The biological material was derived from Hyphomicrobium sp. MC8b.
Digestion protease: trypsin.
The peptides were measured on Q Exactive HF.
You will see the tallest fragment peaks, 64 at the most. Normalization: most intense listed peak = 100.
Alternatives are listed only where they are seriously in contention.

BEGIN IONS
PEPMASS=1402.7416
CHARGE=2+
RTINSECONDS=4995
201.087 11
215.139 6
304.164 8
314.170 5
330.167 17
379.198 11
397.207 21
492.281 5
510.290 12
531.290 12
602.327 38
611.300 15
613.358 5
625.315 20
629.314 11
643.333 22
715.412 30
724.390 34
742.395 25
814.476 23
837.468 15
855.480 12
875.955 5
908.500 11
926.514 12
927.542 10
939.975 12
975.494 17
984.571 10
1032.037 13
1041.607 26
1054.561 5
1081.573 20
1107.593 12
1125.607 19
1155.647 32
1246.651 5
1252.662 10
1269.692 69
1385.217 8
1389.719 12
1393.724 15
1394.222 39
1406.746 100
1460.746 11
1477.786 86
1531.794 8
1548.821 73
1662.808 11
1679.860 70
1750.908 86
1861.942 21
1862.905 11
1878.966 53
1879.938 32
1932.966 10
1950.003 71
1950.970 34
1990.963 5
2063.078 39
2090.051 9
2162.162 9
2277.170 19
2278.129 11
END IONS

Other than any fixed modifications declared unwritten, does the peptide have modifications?
No, nothing to report.

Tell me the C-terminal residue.
Residue: arginine (R).

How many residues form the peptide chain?
It contains 27 residues.

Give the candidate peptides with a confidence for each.
EALTLDVLAQAMAAHNNGGIVIAQVER (99%)

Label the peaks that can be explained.
201.087: b2 | 215.139: LT internal | 304.164: y2 | 314.170: b3 | 330.167: TLD internal | 397.207: b4-18 | 510.290: b5-18 | 531.290: y4 | 602.327: y5 | 625.315: b6-18 | 643.333: b6 | 715.412: y6 | 724.390: b7-18 | 742.395: b7 | 814.476: y7 | 837.468: b8-18 | 855.480: b8 | 875.955: y17^2+ | 908.500: b9-18 | 926.514: b9 | 939.975: y18^2+ | 975.494: y19^2+ | 984.571: y9 | 1032.037: y20^2+ | 1041.607: y10 | 1054.561: b10 | 1081.573: y21^2+ | 1107.593: b11-18 | 1125.607: b11 | 1155.647: y11 | 1252.662: y12-17 | 1269.692: y12 | 1389.719: y13-17 | 1393.724: precursor-18^2+ | 1394.222: precursor-17^2+ | 1406.746: y13 | 1460.746: y14-17 | 1477.786: y14 | 1531.794: y15-17 | 1548.821: y15 | 1662.808: y16-17 | 1679.860: y16 | 1750.908: y17 | 1861.942: y18-17 | 1878.966: y18 | 1932.966: y19-17 | 1950.003: y19 | 1990.963: b20 | 2063.078: y20 | 2090.051: b21 | 2162.162: y21 | 2277.170: y22

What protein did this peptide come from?
Propionate CoA-transferase (SAMN04488557_2737, A0A1I7NQ60, Hyphomicrobium facile), residues 192 to 218.

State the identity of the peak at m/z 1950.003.
The signal at m/z 1950.003 corresponds to y19, namely the last 19 residues (AQAMAAHNNGGIVIAQVER), charge 1+.

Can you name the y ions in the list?
y2, y4, y5, y6, y7, y9, y10, y11, y12, y13, y14, y15, y16, y17, y18, y19, y20, y21 and y22.